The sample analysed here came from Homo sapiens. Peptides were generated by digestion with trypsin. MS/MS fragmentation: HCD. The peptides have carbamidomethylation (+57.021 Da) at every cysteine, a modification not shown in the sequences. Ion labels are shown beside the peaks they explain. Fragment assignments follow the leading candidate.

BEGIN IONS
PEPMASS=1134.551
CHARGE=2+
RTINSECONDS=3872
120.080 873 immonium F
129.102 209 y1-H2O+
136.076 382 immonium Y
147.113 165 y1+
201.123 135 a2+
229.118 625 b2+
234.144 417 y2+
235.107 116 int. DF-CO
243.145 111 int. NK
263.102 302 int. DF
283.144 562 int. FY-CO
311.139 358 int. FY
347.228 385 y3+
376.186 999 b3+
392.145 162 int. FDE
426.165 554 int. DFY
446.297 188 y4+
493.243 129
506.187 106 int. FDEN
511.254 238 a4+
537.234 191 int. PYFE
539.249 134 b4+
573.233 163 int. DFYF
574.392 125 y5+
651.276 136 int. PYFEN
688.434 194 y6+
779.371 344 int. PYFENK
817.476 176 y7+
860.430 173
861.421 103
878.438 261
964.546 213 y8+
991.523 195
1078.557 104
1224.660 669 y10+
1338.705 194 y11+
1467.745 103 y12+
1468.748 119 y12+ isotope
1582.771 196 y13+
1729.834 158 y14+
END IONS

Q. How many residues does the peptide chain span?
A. Length: 18 residues.

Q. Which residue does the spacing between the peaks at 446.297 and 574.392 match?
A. Difference 128.095, in line with lysine (K) (residue mass 128.095).

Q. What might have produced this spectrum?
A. IDFYFDENPYFENKVLSK
P(correct): 0.99

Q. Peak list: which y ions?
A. y1, y2, y3, y4, y5, y6, y7, y8, y10, y11, y12, y13 and y14.

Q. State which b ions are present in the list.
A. b2, b3 and b4.